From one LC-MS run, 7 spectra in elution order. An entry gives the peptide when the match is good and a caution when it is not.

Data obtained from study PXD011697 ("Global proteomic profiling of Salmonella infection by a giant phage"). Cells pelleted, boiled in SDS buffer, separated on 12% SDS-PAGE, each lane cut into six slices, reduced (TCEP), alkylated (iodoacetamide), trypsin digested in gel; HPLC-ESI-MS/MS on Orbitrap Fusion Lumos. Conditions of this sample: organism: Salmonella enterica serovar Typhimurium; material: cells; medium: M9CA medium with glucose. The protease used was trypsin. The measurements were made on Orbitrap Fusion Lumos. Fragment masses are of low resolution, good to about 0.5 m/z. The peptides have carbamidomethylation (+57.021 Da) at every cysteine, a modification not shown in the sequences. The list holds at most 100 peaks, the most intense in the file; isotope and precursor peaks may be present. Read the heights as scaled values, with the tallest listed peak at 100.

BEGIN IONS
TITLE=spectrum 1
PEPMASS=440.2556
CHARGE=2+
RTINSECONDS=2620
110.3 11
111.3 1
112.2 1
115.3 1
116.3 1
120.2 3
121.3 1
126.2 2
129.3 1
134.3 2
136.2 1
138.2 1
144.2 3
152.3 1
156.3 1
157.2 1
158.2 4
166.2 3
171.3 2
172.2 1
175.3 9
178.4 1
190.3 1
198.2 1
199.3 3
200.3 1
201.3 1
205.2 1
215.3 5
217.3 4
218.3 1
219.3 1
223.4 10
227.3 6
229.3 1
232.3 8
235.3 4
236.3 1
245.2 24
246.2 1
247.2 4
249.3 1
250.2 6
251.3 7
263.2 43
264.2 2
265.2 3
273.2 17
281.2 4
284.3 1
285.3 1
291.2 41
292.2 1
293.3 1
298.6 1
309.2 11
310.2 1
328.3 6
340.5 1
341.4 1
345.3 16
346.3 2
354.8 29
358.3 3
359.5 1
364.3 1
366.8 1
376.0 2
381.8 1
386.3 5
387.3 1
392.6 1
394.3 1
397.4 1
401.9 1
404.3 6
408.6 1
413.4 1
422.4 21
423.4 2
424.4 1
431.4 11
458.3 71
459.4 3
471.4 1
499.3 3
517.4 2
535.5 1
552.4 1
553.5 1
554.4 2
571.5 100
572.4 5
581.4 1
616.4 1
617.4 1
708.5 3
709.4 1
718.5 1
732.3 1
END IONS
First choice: (+42.01)-EHILLGR [fairly confident, 85%]; else other [doubtful, 15%]
Assigned peaks:
571.5: y5
458.3: y4
291.2: b2-18
354.8: y6^2
422.4: b3
345.3: y3
309.2: b2
431.4: parent-18^2
110.3: immonium H
175.3: y1
232.3: y2
328.3: y3-17
404.3: b3-18
572.4: y5+i
215.3: y2-17
281.2: a2
158.2: y1-17
708.5: y6
459.4: y4+i
144.2: a1
423.4: b3+i
554.4: y5-17
709.4: y6+i

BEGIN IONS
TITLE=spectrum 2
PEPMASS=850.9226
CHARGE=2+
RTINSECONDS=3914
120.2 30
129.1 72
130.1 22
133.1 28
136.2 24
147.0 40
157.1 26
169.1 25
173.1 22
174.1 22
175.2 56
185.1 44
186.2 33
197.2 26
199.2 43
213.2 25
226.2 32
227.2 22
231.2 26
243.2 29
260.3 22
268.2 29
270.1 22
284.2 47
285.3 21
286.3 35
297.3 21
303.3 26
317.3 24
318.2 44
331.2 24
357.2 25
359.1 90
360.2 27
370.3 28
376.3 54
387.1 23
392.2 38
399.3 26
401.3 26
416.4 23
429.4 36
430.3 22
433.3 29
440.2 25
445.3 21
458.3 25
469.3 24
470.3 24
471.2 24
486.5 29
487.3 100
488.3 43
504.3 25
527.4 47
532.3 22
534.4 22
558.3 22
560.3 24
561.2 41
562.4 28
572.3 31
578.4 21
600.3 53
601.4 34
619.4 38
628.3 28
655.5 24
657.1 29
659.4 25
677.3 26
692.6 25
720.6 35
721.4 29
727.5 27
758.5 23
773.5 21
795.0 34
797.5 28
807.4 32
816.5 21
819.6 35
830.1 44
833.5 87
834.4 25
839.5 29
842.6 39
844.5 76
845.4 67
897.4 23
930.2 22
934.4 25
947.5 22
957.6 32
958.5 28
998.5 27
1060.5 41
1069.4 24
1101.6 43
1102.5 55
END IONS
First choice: (+26.02)-FGQQLGSLPQGYDHK [fairly confident, 85%]; else other [doubtful, 15%]
Assigned peaks:
487.3: b4
359.1: b3
844.5: y7
129.1: y1-18
600.3: b5
284.2: y2
488.3: b4+i
1101.6: y10
147.0: y1
619.4: y5
957.6: y8
120.2: immonium F
839.5: b8-18
360.2: b3+i
399.3: y3
231.2: b2
213.2: b2-18
470.3: b4-17
469.3: b4-18
331.2: a3
136.2: immonium Y
174.1: b1

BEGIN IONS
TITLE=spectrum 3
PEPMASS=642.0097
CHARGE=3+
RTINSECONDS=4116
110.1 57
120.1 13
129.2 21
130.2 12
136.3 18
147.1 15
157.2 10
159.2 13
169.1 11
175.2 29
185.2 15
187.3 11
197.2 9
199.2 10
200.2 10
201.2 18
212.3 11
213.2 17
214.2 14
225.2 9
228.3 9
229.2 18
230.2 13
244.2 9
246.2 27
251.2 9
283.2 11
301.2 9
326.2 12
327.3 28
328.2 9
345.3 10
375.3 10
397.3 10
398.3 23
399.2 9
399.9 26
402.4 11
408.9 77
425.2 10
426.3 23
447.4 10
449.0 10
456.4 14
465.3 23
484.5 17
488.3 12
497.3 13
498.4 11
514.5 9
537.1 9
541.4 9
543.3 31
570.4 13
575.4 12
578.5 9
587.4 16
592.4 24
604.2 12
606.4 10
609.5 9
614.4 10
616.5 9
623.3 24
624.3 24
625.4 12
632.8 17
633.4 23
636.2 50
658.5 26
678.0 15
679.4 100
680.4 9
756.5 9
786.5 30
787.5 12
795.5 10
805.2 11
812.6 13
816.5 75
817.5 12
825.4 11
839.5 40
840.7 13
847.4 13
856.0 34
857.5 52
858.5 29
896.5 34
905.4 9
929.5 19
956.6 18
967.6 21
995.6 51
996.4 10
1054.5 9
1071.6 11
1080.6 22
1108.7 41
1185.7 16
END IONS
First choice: GGVSLRPGDGVIHSW(+3.99)LNR [fairly confident, 90%]
Assigned peaks:
679.4: y5
408.9: y6^2
816.5: y6
110.1: immonium H
995.6: b11
636.2: parent-18^3
1108.7: b12
839.5: b9
896.5: b10
856.0: y15^2
543.3: y9^2
175.2: y1
592.4: y4
929.5: y7
678.0: y12^2
570.4: b6
812.6: y14^2
840.7: b9+i
575.4: y4-17
817.5: y6+i
402.4: y3
283.2: b4-18
996.4: b11+i
157.2: y1-18
449.0: b10^2
680.4: y5+i
301.2: b4
905.4: y16^2

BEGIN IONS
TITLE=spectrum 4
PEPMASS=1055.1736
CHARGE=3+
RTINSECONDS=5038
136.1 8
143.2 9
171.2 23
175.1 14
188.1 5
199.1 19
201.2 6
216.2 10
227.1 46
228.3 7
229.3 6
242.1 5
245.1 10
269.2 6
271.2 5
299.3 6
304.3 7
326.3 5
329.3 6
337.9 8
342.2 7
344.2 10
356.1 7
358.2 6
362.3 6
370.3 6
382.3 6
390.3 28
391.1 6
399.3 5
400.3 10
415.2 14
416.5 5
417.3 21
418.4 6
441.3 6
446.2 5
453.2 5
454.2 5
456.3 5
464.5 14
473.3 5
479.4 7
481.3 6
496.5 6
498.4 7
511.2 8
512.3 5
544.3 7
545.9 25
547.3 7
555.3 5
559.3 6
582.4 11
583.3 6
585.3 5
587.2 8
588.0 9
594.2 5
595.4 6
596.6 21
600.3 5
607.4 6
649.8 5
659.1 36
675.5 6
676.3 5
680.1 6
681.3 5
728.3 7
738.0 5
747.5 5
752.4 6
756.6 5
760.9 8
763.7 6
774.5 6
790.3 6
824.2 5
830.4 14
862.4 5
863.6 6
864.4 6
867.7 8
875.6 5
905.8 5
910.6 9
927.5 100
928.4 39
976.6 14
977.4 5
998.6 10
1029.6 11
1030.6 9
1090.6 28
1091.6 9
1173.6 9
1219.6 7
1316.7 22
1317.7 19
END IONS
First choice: VAAGAGASNYIN(+0.98)TIAVEDEPEYPGNLELER [tentative, 50%]; else VAAGAGASN(+0.98)YINTIAVEDEPEYPGNLELER [doubtful, 35%]; else other [doubtful, 15%]
The doubt is over which residue is modified.
Assigned peaks under the best match:
927.5: y8
928.4: y8+i
659.1: y11^2 or y5
1090.6: y9 or b12
545.9: y9^2 or b12^2
171.2: b2
1316.7: y11
417.3: y3
596.6: b13^2
1317.7: y11+i
175.1: y1
464.5: y8^2
830.4: y7
400.3: y3-17
143.2: a2
1173.6: b13-18
910.6: y8-17
136.1: immonium Y
498.4: b7
1219.6: y10
304.3: y2
370.3: b5
418.4: y3+i
299.3: b4
585.3: b8
242.1: b3
862.4: b10

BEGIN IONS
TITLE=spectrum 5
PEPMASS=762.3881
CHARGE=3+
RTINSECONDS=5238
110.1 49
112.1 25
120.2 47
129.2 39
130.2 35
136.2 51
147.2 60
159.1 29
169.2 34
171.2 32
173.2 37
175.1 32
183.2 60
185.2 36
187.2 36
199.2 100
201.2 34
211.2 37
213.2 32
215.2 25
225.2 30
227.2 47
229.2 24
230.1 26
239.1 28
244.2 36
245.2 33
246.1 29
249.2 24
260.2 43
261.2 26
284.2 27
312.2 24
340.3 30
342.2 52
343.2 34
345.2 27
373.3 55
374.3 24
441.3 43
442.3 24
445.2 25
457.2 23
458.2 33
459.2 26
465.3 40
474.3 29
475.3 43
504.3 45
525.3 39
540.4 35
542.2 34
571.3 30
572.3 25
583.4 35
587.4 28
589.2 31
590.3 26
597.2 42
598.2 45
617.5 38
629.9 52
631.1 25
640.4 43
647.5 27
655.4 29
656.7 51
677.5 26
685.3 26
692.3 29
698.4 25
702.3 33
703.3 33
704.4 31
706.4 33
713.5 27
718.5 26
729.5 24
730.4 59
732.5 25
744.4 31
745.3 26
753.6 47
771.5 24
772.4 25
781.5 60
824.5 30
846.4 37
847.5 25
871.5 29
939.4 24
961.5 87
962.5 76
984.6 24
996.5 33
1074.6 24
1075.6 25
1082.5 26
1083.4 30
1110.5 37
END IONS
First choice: LLYENDQIYGVKCADEIIK at M+1 [tentative, 45%]; else TKLEAAVAEAEQQGEAALNDAR [doubtful, 5%]; else other [tentative, 50%]
More than one sequence is compatible with the scan.
Assigned peaks under the best match:
199.2: a2
147.2: y1
373.3: y3
136.2: immonium Y
227.2: b2
260.2: y2
617.5: y5
1075.6: y9

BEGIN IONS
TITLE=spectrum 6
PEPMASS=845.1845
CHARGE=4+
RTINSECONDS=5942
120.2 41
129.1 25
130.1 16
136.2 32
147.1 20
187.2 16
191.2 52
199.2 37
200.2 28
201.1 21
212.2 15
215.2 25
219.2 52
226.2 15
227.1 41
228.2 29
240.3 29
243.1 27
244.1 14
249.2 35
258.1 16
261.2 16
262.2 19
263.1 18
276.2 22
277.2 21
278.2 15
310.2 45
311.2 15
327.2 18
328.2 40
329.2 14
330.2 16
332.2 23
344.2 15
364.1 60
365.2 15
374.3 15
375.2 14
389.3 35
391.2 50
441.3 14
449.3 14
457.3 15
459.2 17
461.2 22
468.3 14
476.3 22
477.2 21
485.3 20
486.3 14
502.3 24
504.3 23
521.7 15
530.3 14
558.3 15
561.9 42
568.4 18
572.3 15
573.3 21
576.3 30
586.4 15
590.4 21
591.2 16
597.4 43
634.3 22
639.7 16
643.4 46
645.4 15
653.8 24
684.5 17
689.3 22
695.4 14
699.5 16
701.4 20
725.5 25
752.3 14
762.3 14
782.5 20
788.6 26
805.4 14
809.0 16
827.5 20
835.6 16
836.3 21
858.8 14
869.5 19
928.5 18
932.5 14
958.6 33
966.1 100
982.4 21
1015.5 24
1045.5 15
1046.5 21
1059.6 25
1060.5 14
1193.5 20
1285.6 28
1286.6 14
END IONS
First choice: AFLEEVDKLSQQNITM(+15.99)DLPETLGSQAILEK at M+1 [fairly confident, 95%]
Assigned peaks:
219.2: b2
191.2: a2
643.4: y12^2
120.2: immonium F
389.3: y3
958.6: y9
1285.6: y12
788.6: y7
129.1: y1-18
502.3: y4
332.2: b3
461.2: b4
276.2: y2
689.3: b6
590.4: b5
1046.5: b18^2
827.5: y8-18
147.1: y1
701.4: y6
684.5: y6-17
572.3: b5-18
932.5: b8 or b16^2
1286.6: y12+i

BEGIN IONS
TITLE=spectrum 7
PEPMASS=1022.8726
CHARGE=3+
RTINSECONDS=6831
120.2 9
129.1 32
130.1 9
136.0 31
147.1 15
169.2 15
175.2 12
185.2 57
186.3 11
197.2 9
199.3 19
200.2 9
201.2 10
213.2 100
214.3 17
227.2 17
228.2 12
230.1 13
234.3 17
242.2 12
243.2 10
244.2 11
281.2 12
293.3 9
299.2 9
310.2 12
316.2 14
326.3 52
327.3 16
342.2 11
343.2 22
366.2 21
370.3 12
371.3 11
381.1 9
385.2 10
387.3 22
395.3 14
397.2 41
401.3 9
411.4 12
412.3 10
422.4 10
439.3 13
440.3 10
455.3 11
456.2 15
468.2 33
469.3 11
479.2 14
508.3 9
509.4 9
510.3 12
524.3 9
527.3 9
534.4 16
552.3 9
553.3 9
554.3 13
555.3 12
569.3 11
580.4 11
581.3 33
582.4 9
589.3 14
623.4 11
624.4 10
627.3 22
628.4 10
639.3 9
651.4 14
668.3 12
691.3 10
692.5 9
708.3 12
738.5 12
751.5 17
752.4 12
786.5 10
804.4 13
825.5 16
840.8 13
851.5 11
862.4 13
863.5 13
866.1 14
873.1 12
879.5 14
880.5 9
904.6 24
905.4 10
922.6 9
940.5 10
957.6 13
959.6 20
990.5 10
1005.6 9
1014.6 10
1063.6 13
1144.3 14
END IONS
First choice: VLLLDNLSDYIKPGM(+15.99)SVEAIQGIIASM(+31.99)K [fairly confident, 85%]; else other [doubtful, 15%]
Assigned peaks:
213.2: b2
185.2: a2
326.3: b3
397.2: y3
581.3: y5
468.2: y4
129.1: y1-18
136.0: immonium Y
904.6: y17^2
751.5: y7
147.1: y1
879.5: y8
651.4: b6-17
439.3: b4
554.3: b5
862.4: y8-17
1063.6: y10
310.2: y2
411.4: a4
668.3: b6
469.3: y4+i
851.5: b8-17
880.5: y8+i
582.4: y5+i